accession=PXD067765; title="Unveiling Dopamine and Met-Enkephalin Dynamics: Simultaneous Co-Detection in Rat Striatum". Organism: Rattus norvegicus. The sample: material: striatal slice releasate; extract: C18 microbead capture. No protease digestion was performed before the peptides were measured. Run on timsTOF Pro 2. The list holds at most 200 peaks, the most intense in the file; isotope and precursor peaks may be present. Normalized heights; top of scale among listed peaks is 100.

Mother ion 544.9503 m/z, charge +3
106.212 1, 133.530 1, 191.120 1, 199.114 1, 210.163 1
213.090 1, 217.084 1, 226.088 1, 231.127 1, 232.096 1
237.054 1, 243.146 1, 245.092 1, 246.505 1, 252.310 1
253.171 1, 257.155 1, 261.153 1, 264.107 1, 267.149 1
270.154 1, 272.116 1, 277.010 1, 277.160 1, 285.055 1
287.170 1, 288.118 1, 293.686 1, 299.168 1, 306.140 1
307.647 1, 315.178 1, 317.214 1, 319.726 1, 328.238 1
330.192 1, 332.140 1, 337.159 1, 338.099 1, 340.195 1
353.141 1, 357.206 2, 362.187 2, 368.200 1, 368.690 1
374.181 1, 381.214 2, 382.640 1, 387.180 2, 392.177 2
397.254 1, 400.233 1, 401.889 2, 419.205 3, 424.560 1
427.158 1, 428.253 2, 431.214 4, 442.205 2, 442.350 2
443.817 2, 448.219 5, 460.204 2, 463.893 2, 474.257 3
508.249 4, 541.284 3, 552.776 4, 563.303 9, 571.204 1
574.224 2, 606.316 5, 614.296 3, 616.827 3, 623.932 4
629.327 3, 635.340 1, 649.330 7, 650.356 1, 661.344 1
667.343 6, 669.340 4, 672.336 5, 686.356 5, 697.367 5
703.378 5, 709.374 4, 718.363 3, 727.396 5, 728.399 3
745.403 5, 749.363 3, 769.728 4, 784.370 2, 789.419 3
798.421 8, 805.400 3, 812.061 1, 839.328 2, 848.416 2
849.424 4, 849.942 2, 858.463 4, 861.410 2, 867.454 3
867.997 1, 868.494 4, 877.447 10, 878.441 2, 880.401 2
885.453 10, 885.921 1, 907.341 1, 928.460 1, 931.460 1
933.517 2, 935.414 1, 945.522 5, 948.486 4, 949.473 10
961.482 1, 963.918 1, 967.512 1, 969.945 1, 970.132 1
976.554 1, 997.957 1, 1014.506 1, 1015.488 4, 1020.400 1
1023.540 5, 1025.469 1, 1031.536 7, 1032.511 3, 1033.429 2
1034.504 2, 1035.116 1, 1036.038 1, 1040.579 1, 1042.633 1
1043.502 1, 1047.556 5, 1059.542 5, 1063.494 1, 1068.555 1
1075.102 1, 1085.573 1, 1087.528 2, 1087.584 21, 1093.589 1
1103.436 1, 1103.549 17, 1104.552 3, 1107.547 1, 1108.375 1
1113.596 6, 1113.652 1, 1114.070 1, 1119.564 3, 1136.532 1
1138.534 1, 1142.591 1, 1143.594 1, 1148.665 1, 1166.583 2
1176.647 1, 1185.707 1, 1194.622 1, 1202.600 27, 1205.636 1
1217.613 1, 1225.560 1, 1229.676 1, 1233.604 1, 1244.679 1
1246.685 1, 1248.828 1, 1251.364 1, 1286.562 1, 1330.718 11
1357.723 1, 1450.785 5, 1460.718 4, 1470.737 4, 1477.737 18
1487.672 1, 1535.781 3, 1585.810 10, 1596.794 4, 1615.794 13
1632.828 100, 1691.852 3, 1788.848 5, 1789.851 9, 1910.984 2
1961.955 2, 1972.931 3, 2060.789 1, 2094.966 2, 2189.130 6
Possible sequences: {"SGSAKVAFSAIRSTNH": "99%"}
Modifications: none | Elemental formula: C69H113N23O23 | Theoretical neutral mass: 1631.8380 Da | Error: -5.4 ppm | Share of listed intensity explained: 39% | Source protein: Cerebellin-1 (Cbln1, P63182) | Measured neutral mass: 1631.829 Da
Annotated peaks: b3 at 232.096; int(SAK) at 287.170; int(AFS) at 306.140; y5++ at 307.647; y3-H2O at 353.141; int(SAIR) at 428.253; b5 at 431.214; y9-NH3++ at 508.249; y5 at 614.296; y6-H2O at 709.374; y6 at 727.396; y6 isotope at 728.399; y7 at 798.421; y8-H2O at 867.454; y8 at 885.453; y9-H2O at 1014.506; y9-NH3 at 1015.488; y9 at 1032.511; y10-H2O at 1085.573; y10 at 1103.549; y10 isotope at 1104.552; y11 at 1202.600; b13-H2O at 1244.679; y12 at 1330.718; b15-NH3 at 1460.718; y14-H2O at 1470.737; b15 at 1477.737; precursor at 1632.828